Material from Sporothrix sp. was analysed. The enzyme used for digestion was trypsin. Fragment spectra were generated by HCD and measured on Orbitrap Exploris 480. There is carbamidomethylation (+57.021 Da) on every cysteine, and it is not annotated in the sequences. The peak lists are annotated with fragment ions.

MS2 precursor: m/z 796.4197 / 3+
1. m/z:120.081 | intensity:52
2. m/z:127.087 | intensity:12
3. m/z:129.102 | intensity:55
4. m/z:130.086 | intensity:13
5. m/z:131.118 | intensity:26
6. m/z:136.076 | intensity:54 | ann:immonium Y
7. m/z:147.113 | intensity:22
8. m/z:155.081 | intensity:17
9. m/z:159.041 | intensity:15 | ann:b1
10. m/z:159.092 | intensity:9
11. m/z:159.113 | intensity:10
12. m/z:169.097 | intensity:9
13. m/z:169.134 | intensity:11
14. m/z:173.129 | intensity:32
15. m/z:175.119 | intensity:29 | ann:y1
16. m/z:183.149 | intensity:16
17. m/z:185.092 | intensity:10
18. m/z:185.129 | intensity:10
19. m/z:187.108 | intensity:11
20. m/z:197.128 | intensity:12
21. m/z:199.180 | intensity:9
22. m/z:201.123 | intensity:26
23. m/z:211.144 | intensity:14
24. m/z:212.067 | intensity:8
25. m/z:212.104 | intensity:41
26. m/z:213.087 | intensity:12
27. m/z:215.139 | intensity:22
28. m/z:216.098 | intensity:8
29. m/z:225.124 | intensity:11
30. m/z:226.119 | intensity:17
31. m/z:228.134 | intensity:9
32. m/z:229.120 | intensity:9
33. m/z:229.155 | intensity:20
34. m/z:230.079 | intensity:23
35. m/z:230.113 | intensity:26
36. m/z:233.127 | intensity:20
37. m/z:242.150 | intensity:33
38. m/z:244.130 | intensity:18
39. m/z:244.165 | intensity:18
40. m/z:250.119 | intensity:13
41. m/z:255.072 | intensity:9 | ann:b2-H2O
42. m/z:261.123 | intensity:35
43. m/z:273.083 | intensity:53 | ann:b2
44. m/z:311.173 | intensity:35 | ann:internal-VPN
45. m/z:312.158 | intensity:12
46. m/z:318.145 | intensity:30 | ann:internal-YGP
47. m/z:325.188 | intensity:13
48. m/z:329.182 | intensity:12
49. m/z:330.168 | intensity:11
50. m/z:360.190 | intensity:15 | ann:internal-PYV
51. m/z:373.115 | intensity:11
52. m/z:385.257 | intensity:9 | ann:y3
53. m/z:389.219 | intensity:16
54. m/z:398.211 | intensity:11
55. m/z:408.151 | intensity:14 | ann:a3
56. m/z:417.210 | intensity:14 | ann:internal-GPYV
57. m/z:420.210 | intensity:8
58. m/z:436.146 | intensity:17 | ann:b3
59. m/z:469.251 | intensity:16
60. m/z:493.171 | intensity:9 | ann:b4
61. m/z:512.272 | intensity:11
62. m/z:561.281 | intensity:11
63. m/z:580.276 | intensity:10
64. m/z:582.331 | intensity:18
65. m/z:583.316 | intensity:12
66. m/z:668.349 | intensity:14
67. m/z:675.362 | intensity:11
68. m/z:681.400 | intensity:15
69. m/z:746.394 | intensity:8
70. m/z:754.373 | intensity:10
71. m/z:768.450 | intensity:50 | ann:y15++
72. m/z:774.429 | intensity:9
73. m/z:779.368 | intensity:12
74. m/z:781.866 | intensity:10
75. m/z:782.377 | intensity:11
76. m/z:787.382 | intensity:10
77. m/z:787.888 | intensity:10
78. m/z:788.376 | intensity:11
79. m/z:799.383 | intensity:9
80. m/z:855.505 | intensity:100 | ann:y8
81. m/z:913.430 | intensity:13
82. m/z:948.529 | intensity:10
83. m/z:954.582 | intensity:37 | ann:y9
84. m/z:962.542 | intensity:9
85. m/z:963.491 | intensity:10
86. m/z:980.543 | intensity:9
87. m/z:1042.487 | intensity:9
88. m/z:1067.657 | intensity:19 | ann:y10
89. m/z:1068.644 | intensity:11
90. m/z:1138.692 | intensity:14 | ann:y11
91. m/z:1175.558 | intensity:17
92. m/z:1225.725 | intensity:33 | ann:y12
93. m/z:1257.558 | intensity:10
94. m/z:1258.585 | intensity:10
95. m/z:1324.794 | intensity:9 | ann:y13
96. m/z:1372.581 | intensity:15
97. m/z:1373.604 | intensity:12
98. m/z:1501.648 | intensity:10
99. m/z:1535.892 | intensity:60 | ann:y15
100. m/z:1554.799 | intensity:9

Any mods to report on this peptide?
Yes. Mods: carbamylation on the N-terminus.

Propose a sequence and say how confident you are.
[Carbamyl]-DNYGPYVPNVSAIVPSTGKPIR
Match confidence: fairly confident

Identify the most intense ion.
For m/z 855.505, the assignment is y8: the last 8 residues (PSTGKPIR), charge 1+.